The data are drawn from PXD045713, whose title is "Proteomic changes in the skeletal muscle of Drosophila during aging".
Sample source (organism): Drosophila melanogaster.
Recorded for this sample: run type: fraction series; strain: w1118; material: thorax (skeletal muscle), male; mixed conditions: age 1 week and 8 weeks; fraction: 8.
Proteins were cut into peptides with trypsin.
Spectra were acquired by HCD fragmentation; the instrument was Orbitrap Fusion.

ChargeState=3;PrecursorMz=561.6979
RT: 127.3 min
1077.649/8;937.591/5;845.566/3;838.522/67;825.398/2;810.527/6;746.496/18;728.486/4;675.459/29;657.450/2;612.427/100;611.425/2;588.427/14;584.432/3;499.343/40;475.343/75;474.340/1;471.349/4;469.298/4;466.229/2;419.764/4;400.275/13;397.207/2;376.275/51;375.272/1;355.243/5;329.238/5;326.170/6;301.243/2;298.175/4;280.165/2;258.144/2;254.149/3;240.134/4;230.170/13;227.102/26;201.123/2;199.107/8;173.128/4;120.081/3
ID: (+229.16)-VAVLPEVASLVK(+229.16) (0.99)
Formula: C73[13C]8H141N15[15N]2O20
Calculated mass: 1682.0748 Da
Bond coverage: 10 of 11
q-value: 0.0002
From protein: Folliculin (BHD, Q9VS33)
Location: 73-84
Order taken from the database: P5-E6
Labelled peaks:
b4	612.43
y2	475.34
b6	838.52
y1	376.28
b3	499.34
y4	675.46
int PE	227.10
y5	746.50
y3	588.43
tag ion	230.17
b2	400.28
int PE-CO	199.11
b9-H2O	1077.65
int PEV	326.17
a6	810.53
b1	329.24
b7	937.59
int VAS-H2O	240.13
int SL-CO	173.13
y5-H2O	728.49
a3	471.35
a4	584.43
y6	845.57
int SL	201.12
a1	301.24
int VAS	258.14
y4-H2O	657.45
int PEVA	397.21